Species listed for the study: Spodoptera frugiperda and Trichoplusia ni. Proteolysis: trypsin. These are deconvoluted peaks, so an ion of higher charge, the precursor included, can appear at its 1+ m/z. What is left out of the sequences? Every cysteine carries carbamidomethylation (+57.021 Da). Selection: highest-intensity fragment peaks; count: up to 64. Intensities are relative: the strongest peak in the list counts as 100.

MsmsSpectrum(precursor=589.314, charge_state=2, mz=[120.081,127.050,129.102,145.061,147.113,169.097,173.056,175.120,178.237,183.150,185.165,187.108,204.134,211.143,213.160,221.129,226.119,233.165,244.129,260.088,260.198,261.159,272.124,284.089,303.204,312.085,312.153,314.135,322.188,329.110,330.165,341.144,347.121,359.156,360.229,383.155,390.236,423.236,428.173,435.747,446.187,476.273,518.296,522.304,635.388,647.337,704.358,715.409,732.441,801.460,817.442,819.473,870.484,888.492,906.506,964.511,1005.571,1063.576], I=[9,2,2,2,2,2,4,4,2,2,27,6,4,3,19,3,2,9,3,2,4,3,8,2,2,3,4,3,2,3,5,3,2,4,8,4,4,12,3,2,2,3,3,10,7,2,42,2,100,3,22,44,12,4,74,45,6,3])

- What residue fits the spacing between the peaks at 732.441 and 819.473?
  Spacing 87.032 -> serine (S), residue mass 87.032.

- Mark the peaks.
  175.120 y1 +R
322.188 y2 +F
423.236 y3 +T
522.304 y4 +V
635.388 y5 +L
732.441 y6 +P
819.473 y7 +S
906.506 y8 +S
1005.571 y9 +V
173.056 b2 +GD
272.124 b3 +V
359.156 b4 +S
446.187 b5 +S
715.409 y6-17
801.460 y7-18
888.492 y8-18
341.144 b4-18
428.173 b5-18
145.061 a2
244.129 a3
169.097 VS-18 internal
183.150 PL-28 internal
185.165 LV-28 internal
187.108 VS internal
211.143 PL internal
213.160 LV internal
120.081 Imm-F

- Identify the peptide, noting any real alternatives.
  1) GDVSSPLVTFR (prob. 99%)